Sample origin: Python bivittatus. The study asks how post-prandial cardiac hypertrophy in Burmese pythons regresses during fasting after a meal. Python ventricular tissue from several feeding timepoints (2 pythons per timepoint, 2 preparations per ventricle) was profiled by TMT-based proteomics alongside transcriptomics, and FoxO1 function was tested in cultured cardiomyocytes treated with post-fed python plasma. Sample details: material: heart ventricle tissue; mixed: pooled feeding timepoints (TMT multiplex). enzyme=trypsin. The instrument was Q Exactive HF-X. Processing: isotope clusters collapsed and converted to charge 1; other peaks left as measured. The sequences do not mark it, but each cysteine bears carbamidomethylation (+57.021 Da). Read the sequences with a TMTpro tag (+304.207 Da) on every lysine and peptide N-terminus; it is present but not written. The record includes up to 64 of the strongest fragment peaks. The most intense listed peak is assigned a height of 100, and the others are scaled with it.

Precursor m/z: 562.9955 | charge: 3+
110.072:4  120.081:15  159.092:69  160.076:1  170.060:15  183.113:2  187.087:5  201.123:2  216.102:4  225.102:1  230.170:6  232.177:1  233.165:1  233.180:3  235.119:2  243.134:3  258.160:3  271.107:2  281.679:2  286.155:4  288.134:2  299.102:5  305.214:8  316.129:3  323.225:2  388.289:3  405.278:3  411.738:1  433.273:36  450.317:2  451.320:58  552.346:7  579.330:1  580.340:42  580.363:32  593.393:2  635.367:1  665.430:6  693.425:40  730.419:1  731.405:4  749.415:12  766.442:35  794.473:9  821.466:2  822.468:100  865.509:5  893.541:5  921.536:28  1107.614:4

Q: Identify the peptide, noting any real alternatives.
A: QFLEVWEK [firm, 99%]

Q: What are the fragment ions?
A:
mz,ion
120.081,imm F
159.092,imm W
243.134,int. LE
258.160,int. VW-28
281.679,y2-18(2+)
286.155,int. VW
288.134,int. WE-28
305.214,cleaved tag
316.129,int. WE
405.278,a1
433.273,b1
451.320,y1
552.346,a2
580.340,b2
580.363,y2
665.430,a3
693.425,b3
749.415,y3-17
766.442,y3
794.473,a4
822.468,b4
865.509,y4
893.541,a5
921.536,b5
1107.614,b6

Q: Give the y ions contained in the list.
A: y1, y2, y3 and y4.

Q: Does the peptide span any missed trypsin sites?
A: No missed sites.